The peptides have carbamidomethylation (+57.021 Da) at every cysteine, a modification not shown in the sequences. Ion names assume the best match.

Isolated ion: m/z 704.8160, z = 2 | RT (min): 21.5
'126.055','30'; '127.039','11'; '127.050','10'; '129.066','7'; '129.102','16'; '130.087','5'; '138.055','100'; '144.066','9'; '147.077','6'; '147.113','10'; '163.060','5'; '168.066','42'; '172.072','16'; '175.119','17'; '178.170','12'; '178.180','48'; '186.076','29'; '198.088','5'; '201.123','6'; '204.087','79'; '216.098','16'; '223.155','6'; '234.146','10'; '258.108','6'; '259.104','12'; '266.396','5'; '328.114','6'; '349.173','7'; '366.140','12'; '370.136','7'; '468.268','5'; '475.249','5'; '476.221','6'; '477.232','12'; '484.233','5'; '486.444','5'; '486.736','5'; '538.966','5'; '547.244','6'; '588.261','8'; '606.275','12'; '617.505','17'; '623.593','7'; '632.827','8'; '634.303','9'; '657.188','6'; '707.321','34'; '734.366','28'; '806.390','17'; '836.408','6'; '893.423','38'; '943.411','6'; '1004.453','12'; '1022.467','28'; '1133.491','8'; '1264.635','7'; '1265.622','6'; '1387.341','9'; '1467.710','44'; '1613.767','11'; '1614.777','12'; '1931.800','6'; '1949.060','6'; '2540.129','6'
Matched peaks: 147.11 -> y1+ +K, 234.15 -> y2+ +S, 349.17 -> y3+ +D, 477.23 -> y4+ +Q, 606.28 -> y5+ +E, 707.32 -> y6+ +T, 806.39 -> y7+ +V, 893.42 -> y8+ +S, 1022.47 -> y9+ +E, 172.07 -> b2+ +GN, 259.10 -> b3+ +S, 129.10 -> y1-H2O+, 130.09 -> y1-NH3+, 588.26 -> y5-H2O+, 1004.45 -> y9-H2O+, 1133.49 -> y10-NH3+, 370.14 -> b4-NH3+
Peptide call: GNSQESVTEQDSK
Reliability: 99%
Elemental formula: C54H89N17O27; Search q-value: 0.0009; Observed mass: 1407.617 Da; Cleavage: one end was not made by the enzyme

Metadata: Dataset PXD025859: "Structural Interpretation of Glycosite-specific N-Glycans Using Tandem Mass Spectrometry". Conditions of this sample: organism: Mus musculus; material: brain; treatment: hexosaminidase. Digested with trypsin. Acquisition details: instrument Orbitrap Fusion Lumos, fragmentation HCD.